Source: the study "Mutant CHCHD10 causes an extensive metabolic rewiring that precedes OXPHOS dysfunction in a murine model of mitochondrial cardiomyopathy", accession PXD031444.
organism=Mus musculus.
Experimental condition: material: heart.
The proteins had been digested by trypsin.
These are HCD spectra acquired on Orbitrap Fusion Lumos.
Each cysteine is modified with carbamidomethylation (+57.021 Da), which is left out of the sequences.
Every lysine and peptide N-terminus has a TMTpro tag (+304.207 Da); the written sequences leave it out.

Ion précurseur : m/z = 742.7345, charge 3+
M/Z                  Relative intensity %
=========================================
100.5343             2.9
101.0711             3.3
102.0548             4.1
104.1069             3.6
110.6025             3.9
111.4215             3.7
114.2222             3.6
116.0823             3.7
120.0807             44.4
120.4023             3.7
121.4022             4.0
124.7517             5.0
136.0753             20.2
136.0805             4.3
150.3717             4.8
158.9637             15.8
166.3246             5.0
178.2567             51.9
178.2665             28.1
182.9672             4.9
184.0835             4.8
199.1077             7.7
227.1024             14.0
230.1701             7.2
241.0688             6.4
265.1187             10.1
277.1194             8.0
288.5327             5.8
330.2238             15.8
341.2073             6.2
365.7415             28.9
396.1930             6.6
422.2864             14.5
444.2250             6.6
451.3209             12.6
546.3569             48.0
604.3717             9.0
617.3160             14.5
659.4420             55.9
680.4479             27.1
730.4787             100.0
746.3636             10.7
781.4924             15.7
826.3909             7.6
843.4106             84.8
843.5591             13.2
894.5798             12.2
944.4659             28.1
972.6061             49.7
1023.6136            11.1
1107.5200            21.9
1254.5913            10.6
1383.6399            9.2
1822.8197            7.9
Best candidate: AGLLALEFYTPEAANWR
Assignment confidence: 99%
Chemical formula: C98[13C]7H157N23[15N]2O28; Monoisotopic mass: 2225.1805 Da; Mass error: +0.5 ppm; Matched intensity: 62%; Bonds covered: 10 of 16; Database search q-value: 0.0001; Organism: Mus musculus; Precursor neutral mass: 2225.182 Da
Assigned peaks: 102.0548 (E immonium), 120.0807 (F immonium), 136.0753 (Y immonium), 199.1077 (int(TP)), 227.1024 (int(PE)), 265.1187 (int(YT)), 277.1194 (int(EF)), 546.3569 (b3), 617.3160 (y5), 659.4420 (b4), 730.4787 (b5), 746.3636 (y6), 826.3909 (y7-NH3), 843.4106 (y7), 843.5591 (b6), 944.4659 (y8), 972.6061 (b7), 1107.5200 (y9), 1254.5913 (y10), 1383.6399 (y11)